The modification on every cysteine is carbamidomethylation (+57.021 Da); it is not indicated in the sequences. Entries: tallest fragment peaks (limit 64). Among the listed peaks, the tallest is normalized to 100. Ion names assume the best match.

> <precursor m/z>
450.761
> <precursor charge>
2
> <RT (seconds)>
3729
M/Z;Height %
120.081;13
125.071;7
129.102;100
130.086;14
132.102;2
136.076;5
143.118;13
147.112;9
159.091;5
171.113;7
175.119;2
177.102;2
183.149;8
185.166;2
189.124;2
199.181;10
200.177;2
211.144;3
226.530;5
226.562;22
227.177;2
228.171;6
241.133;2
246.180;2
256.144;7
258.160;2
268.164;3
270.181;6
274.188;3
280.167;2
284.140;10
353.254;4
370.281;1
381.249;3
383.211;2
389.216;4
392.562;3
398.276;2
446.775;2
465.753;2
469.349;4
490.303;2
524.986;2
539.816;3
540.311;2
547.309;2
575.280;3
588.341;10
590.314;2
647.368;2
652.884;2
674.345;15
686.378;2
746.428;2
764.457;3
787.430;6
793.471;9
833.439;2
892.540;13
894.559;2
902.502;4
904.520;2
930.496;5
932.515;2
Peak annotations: y6 674.35, a2 199.18, y7 787.43, y3 389.22, y2 274.19, b2 227.18, b7-H2O^2 383.21
Shortlist:
1. ILGIDDRV: low, 50%
2. IIADNQVK: very low, 15%
Measured neutral mass: 899.507 Da

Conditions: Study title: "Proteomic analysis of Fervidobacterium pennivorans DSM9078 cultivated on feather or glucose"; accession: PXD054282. This sample is of Fervidobacterium pennivorans DSM 9078 origin. Experimental condition: strain: DSM 9078; genome: CP003260. Cleaved with trypsin. Instrument for these spectra: Orbitrap Exploris 480.